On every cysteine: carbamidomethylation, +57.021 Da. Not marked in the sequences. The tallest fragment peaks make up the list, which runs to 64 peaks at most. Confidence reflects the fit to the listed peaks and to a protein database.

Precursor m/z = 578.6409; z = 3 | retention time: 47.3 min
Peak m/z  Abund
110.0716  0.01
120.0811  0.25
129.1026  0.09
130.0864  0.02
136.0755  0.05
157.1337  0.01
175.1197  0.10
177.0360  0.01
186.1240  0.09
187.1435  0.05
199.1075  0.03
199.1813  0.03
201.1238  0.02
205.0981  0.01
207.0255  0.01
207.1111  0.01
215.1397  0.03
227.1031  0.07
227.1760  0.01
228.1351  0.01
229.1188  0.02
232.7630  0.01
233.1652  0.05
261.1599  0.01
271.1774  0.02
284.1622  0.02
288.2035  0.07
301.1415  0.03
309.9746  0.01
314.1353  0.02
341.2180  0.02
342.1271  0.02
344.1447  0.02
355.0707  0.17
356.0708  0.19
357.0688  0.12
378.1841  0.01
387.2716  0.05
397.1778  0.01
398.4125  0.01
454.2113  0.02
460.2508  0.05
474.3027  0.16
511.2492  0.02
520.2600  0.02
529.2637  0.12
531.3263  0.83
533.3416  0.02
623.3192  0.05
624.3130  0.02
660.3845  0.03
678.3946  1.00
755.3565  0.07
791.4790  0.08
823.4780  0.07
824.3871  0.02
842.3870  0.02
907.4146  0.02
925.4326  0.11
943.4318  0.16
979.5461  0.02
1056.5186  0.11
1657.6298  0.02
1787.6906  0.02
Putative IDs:
#1 GKVEDPESTLFGSVIR, 99%
Chemical formula: C76H124N20O26
Calculated mass: 1732.8996 Da
Share of listed intensity explained: 76%
From protein: Complement C1s subcomponent (C1S, P09871)
Location: 368-383
Neutral mass: 1732.901 Da
Order not fixed by the main ion series: G1-K2, V3-D5, P6-E7
Identified fragments: 175.1197 = y1 | 288.2035 = y2 | 387.2716 = y3 | 474.3027 = y4 | 531.3263 = y5 | 678.3946 = y6 | 791.4790 = y7 | 979.5461 = y9 | 186.1240 = b2 | 529.2637 = b5 | 755.3565 = b7 | 378.1841 = b7^2 | 842.3870 = b8 | 943.4318 = b9 | 1056.5186 = b10 | 271.1774 = y2-NH3 | 660.3845 = y6-H2O | 199.1075 = b4-NH3^2 | 511.2492 = b5-H2O | 824.3871 = b8-H2O | 925.4326 = b9-H2O | 520.2600 = b10-NH3^2 | 187.1435 = internal-TL-CO | 201.1238 = internal-VE-CO | 205.0981 = internal-FG | 215.1397 = internal-TL | 227.1031 = internal-PE | 229.1188 = internal-VE | 233.1652 = internal-LF-CO | 261.1599 = internal-LF | 314.1353 = internal-PES | 342.1271 = internal-EDP | 344.1447 = internal-VED | 120.0811 = immonium F

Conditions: Source species: Homo sapiens. How were the ions fragmented? By HCD.